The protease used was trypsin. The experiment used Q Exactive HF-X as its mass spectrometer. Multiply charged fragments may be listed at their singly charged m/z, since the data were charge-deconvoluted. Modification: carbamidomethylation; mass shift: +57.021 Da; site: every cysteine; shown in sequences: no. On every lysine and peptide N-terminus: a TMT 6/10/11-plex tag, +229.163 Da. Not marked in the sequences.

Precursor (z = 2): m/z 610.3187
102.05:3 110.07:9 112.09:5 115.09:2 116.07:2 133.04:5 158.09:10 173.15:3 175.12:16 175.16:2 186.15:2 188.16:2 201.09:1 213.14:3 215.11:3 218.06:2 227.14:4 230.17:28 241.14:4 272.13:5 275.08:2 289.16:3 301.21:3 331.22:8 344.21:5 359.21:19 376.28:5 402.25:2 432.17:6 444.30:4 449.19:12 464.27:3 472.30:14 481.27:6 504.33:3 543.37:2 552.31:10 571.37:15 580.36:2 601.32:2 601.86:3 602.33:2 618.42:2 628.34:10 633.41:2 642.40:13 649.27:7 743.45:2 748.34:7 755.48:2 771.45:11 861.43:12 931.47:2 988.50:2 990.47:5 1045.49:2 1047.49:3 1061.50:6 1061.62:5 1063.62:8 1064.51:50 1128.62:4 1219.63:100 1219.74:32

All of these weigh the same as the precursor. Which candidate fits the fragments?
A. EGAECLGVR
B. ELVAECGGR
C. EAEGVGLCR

ELVAECGGR, listed as B.

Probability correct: 99%
Labelled peaks:
  1219.63 precursor
  230.17 tag ion
  359.21 b1
  175.12 y1
  571.37 b3
  472.30 b2
  642.40 b4
  861.43 y8
  449.19 y4
  771.45 b5
  158.09 y1-NH3
  331.22 a1
  748.34 y7
  649.27 y6
  432.17 y4-NH3
  133.04 immonium C(cam)
  272.13 y3-NH3
  112.09 immonium R-NH3
  444.30 a2
  289.16 y3
  102.05 immonium E
  215.11 y2-NH3
  743.45 a5
  931.47 b6
  275.08 int CGG
  543.37 a3
  601.32 precursor-H2O²⁺
  988.50 b7